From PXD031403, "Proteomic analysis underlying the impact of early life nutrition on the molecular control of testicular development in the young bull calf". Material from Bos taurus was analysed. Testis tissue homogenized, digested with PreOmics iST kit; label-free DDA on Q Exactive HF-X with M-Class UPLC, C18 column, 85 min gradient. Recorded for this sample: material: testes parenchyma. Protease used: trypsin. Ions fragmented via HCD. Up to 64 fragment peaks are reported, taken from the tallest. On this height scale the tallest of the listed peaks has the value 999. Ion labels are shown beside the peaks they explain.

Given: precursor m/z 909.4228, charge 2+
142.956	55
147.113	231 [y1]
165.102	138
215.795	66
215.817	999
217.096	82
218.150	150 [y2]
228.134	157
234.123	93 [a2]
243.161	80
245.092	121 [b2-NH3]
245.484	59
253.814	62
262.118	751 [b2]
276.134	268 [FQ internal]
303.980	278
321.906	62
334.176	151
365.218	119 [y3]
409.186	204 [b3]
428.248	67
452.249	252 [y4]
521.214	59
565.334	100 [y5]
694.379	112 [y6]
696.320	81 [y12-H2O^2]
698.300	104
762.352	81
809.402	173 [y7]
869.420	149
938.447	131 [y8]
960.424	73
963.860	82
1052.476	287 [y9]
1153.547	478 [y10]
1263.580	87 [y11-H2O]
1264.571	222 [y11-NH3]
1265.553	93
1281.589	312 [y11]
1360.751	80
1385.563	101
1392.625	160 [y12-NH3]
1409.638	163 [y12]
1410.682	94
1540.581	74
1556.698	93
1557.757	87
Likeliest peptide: FNFQQTNEDELSFAK, 99%
Chemical formula: C81H116N20O28
Precursor error: +2.3 ppm
Intensity explained: 57%
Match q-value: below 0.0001
Precursor neutral mass: 1816.831 Da
Order taken from the database: F1-N2